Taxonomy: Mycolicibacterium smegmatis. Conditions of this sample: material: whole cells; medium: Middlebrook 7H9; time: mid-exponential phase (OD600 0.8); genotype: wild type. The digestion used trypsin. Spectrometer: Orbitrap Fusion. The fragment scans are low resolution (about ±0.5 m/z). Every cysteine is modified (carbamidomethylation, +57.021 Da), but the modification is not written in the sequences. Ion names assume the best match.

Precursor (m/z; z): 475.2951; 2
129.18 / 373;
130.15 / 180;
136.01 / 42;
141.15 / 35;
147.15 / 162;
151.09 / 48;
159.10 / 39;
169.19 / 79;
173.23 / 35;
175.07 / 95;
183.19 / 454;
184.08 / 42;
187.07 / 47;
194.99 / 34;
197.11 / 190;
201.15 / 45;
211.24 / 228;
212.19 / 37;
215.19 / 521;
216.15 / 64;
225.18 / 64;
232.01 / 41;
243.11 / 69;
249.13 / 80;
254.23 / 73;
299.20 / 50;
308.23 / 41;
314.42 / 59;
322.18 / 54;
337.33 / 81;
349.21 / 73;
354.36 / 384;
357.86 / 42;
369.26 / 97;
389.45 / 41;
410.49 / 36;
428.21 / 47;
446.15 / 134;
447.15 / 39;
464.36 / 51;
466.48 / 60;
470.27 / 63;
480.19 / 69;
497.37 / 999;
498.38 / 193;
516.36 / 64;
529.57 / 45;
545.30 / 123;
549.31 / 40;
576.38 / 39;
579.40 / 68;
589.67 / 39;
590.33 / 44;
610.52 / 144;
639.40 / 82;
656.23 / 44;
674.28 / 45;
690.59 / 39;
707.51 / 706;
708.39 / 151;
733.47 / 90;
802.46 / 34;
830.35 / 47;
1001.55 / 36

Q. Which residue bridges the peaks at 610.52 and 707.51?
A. A difference of 96.99 is observed; it matches proline (P), residue mass 97.05.

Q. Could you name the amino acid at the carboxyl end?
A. Lysine, i.e. K.

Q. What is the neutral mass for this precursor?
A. 948.576 Da, i.e. (m/z − 1.00728) × 2.

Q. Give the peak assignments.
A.
147.15  y1
497.37  y4
610.52  y5
707.51  y6
354.36  y6++
243.11  b2
129.18  y1-H2O
225.18  b2-H2O
322.18  b3-H2O
215.19  a2
498.38  y4 13C
708.39  y6 13C

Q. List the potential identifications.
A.
  ELPLPRPK (confidence 99%)

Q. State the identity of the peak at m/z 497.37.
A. The signal at m/z 497.37 is annotated y4: the last 4 residues (PRPK), charge 1+.

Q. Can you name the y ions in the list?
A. y1, y4, y5 and y6.